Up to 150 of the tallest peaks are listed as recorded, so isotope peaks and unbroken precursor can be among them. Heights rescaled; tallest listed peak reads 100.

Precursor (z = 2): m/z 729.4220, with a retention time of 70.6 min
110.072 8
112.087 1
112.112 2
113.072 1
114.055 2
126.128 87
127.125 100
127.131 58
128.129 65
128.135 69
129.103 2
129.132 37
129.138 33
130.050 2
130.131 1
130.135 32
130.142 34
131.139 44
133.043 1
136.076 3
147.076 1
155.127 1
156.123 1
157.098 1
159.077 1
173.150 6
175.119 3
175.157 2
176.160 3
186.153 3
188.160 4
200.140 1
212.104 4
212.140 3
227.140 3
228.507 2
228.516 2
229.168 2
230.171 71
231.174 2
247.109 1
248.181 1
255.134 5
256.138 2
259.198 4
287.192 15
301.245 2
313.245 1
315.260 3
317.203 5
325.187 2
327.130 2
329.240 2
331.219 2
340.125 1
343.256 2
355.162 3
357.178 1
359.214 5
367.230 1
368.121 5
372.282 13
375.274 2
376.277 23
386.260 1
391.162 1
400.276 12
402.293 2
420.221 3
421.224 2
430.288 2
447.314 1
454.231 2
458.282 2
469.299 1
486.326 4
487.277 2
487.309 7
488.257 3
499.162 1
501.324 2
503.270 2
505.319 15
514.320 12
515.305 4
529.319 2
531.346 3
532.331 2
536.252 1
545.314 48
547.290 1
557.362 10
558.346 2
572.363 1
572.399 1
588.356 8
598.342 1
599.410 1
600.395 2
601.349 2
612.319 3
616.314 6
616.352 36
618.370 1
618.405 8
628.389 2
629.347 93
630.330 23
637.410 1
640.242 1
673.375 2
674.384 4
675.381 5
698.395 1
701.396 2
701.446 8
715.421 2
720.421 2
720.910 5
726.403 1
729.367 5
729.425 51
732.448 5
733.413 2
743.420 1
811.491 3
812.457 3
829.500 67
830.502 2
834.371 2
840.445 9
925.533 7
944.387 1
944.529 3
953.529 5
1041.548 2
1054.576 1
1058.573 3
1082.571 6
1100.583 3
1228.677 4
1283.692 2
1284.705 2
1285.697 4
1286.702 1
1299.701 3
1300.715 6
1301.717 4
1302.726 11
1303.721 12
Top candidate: [TMT6plex]-GLNDPNIEK[TMT6plex] (confidence 99%)
Molecular formula: C58[13C]8H110N14[15N]2O20; Theoretical neutral mass: 1456.8291 Da; Precursor mass error: +0.2 ppm; Organism: Saccharomyces cerevisiae; Measured neutral mass: 1456.829 Da; Residues whose order the peaks leave open: none
Peak labels: reporter ion (126.128), reporter ion (127.125), reporter ion (127.131), reporter ion (128.129), reporter ion (128.135), reporter ion (129.132), reporter ion (129.138), reporter ion (130.131), reporter ion (130.135), reporter ion (130.142), reporter ion (131.139), internal-PN (212.104), intact tag (230.171), intact tag iso1 (231.174), a1+ (259.198), b1+ (287.192), internal-PNI (325.187), internal-NDP (327.130), internal-NIE (357.178), a2+ (372.282), y1+ (376.277), b2+ (400.276), internal-PNIE (454.231), a3+ (486.326), y2-H2O+ (487.309), y2+ (505.319), b3+ (514.320), y3-H2O+ (600.395), a4+ (601.349), b4-NH3+ (612.319), y3+ (618.405), b4+ (629.347), y4-NH3+ (715.421), p-H2O++ (720.421), p-NH3++ (720.910), b5+ (726.403), p++ (729.425), y4+ (732.448), y5-H2O+ (811.491), y5+ (829.500), y5+ iso1 (830.502), b6+ (840.445), a7+ (925.533), y6+ (944.529), b7+ (953.529), y7-NH3+ (1041.548), a8+ (1054.576), y7+ (1058.573), b8+ (1082.571)

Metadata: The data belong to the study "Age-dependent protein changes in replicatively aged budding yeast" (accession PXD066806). Taxonomy: Saccharomyces cerevisiae. Experimental condition: strain: BY4743 (diploid); material: isolated nuclei. Protein cleavage by trypsin. The data come from Q Exactive.